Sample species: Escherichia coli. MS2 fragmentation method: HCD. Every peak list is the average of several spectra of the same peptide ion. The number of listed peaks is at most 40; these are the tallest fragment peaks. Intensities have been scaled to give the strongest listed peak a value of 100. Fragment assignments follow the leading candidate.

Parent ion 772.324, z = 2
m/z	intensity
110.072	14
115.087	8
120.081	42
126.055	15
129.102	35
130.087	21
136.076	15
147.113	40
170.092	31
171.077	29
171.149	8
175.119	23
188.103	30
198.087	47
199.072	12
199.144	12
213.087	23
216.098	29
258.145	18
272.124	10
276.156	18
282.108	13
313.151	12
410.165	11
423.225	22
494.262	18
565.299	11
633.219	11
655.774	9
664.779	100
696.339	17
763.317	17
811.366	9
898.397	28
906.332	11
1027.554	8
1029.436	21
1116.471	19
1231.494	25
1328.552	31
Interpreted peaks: {"147.113": "y1", "276.156": "y2", "423.225": "y3", "494.262": "y4", "565.299": "y5", "696.339": "y6", "811.366": "y7", "898.397": "y8", "1029.436": "y9", "1116.471": "y10", "1231.494": "y11", "1328.552": "y12", "664.779": "y12(2+)", "216.098": "b2", "313.151": "b3", "129.102": "y1-H2O", "130.087": "y1-NH3", "258.145": "y2-H2O", "655.774": "y12-H2O(2+)", "198.087": "b2-H2O", "199.072": "b2-NH3", "410.165": "b4-H2O", "188.103": "a2", "763.317": "prec-H2O(2+)", "213.087": "internal PN[+0.9840]", "633.219": "internal PN[+0.9840]SMSD", "120.081": "immonium F"}
Suggested sequence: QSPN[+0.9840]SMSDMAAFEK 99%
Modified residues: deamidation on N4
Calculated mass: 1542.6330 Da
Order taken from the database: Q1-S2